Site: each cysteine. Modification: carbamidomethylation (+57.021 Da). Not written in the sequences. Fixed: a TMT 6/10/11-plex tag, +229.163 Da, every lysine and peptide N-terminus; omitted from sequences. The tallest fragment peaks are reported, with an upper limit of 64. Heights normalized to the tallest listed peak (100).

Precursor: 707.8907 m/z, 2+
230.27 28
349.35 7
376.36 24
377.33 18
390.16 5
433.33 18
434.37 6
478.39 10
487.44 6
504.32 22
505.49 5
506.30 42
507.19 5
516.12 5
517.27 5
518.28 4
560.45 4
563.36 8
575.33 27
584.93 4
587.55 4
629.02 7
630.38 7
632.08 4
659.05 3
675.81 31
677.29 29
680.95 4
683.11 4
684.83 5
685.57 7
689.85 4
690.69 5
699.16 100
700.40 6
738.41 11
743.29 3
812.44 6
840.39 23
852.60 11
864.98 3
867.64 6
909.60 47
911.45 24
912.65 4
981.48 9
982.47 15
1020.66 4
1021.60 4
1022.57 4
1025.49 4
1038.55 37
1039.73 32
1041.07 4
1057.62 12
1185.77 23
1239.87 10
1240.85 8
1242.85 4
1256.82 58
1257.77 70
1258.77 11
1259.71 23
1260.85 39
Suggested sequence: FEGNYAQK
Probability: 0.99
Also possible: none
Molecular formula: C59[13C]8H101N13[15N]2O18 | Intensity explained: 45% | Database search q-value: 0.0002 | Protein's organism: Paratrimastix pyriformis | Observed mass: 1413.767 Da
Peak identities: [(376.36, "y1"), (504.32, "y2"), (575.33, "y3"), (738.41, "y4"), (852.60, "y5"), (909.60, "y6"), (1038.55, "y7"), (506.30, "b2"), (563.36, "b3"), (677.29, "b4"), (840.39, "b5"), (911.45, "b6"), (1020.66, "y7-H2O"), (1022.57, "b7-NH3"), (349.35, "a1"), (478.39, "a2"), (812.44, "a5"), (699.16, "prec-H2O²⁺"), (505.49, "y2+i"), (507.19, "b2+i")]

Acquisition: Sample from Paratrimastix pyriformis. Conditions of this sample: material: cells; tmt channels: differential centrifugation subcellular fractions (LOPIT). Proteins were subjected to digestion with trypsin. The mass spectrometer used was Orbitrap Fusion, with CID as the fragmentation method. Fragments were measured at unit resolution, so match them within 0.5 m/z.